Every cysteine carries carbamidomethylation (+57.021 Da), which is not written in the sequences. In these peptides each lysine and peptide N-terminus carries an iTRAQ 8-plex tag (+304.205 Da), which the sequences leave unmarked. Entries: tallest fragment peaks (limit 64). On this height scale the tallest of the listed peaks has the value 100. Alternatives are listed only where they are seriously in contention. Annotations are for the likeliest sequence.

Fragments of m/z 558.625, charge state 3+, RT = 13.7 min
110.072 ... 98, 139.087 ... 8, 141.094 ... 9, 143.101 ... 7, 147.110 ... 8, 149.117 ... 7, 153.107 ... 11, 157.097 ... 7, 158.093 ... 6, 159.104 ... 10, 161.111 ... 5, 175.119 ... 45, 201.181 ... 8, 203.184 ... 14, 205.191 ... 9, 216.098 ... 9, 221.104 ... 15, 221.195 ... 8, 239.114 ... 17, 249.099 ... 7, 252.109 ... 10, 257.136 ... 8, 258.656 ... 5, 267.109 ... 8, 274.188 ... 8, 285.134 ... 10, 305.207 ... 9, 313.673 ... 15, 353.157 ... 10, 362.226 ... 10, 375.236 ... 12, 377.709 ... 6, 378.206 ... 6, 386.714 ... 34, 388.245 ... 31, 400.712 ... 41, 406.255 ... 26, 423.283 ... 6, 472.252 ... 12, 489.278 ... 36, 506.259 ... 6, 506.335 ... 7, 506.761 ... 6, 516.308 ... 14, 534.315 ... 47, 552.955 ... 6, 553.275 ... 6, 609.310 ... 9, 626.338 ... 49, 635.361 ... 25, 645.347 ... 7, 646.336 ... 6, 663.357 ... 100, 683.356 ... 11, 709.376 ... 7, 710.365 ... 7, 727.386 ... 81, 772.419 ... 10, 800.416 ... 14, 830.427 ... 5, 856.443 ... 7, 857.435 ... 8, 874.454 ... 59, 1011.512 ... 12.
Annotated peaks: b3 = 663.357, immonium H = 110.072, y6 = 727.386, y7 = 874.454, y5 = 626.338, b2 = 534.315, y1 = 175.119, b4^2+ = 400.712, y4 = 489.278, a3 = 635.361, int(TH) = 239.114, y5^2+ = 313.673, int(TH-H2O) = 221.104, b4 = 800.416, b2-H2O = 516.308, y4-NH3 = 472.252, y8 = 1011.512, y3 = 375.236, int(HN) = 252.109, int(THN) = 353.157, int(HF) = 285.134, int(NT) = 216.098, y5-NH3 = 609.310, y2 = 274.188, y7-NH3 = 857.435, int(EH) = 267.109, y7-H2O = 856.443, y6-NH3 = 710.365, int(EH-H2O) = 249.099, b3-H2O = 645.347, y6-H2O = 709.376, y1-NH3 = 158.093, precursor-NH3^3+ = 552.955, y8^2+ 13C = 506.761, y8^2+ = 506.259, b3-NH3 = 646.336
What it could be:
- TQEHFTHNTVR (99%)
Modified residues: only the fixed ones | Backbone bonds with an ion: 9 of 10 | Residues whose order the peaks leave open: T1-Q2

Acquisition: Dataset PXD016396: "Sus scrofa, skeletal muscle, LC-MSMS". Derived from Sus scrofa domesticus. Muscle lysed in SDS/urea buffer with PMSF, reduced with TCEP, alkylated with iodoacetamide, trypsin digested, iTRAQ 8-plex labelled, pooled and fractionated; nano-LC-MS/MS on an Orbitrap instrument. Sample details: run type: fraction series; strain: Duroc x Landrace x Large White crossbred; material: longissimus dorsi skeletal muscle; multiplexed diets: control (1.31% lysine), lysine deficiency (0.83% lysine), lysine rescue, pooled reference; fraction: 12. Proteins were proteolysed with trypsin. The measurements used Orbitrap Fusion as the mass spectrometer and HCD for fragmentation.